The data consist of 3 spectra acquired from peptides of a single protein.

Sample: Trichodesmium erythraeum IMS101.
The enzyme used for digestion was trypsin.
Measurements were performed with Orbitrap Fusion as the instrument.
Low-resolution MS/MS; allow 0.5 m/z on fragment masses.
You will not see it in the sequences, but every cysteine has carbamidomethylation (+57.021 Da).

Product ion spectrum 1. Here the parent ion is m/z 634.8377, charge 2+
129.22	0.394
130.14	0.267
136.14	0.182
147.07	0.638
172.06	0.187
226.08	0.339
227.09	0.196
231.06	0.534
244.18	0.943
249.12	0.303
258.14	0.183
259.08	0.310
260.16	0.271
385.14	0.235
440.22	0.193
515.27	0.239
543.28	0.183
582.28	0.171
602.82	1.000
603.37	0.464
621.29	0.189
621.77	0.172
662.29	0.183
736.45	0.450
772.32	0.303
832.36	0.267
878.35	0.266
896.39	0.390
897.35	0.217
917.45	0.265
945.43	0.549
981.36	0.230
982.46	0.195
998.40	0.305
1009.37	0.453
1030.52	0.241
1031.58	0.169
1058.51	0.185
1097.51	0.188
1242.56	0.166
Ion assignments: y1 147.07; y2 260.16; b2 258.14; b4 515.27; b5 662.29; b7 896.39; b8 1009.37; b7-H2O 878.35; b7 iso1 897.35
Possible sequences:
* TRQEFM(+15.99)SLIK, probability 0.99

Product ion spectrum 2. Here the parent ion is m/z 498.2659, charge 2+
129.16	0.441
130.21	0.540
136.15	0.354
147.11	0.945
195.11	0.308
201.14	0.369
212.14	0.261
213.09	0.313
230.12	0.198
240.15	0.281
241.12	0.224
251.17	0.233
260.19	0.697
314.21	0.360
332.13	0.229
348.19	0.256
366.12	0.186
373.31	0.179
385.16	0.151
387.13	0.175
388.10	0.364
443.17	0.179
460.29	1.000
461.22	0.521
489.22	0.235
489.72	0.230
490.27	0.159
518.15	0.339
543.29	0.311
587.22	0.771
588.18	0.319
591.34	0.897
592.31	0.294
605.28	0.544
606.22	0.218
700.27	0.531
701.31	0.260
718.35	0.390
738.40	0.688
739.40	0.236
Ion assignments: y1 147.11; y2 260.19; y3 373.31; y4 460.29; y5 591.34; y6 738.40; y1-H2O 129.16; b2-H2O 240.15; b3-H2O 387.13; b3-NH3 388.10; b4-H2O 518.15; b6-H2O 718.35; a2 230.12; p-H2O 2+ 489.22; y5 iso1 592.31; y6 iso1 739.40
Possible sequences:
* QEFMSLIK, probability 0.99

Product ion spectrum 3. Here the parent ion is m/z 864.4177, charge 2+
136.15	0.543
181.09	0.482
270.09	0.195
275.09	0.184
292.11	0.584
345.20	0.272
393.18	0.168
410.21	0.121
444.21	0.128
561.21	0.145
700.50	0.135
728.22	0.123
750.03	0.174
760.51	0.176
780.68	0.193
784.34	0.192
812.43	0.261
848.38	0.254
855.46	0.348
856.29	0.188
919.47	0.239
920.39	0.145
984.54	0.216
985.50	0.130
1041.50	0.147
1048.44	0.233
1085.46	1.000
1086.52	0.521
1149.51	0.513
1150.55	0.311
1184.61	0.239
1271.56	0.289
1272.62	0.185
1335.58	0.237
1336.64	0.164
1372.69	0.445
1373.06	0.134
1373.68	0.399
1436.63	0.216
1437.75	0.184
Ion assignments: y3 345.20; y7 848.38; y8 919.47; y9 1048.44; y10 1149.51; y12 1335.58; y13 1436.63; b2 292.11; b3 393.18; b2-NH3 275.09; b5-H2O 561.21; p-H2O 2+ 855.46; y8 iso1 920.39; y10 iso1 1150.55; y12 iso1 1336.64; y13 iso1 1437.75
Possible sequences:
* YQTSVTEAEM(+15.99)VQAVR, probability 0.99

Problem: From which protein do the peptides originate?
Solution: GTP cyclohydrolase 1 (folE, Q10VY5).

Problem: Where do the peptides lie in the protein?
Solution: YQTSVTEAEMVQAVR (19-33), TRQEFMSLIK (197-206), QEFMSLIK (199-206).

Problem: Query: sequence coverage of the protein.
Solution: Covered: 25 of 212 residues = 12%.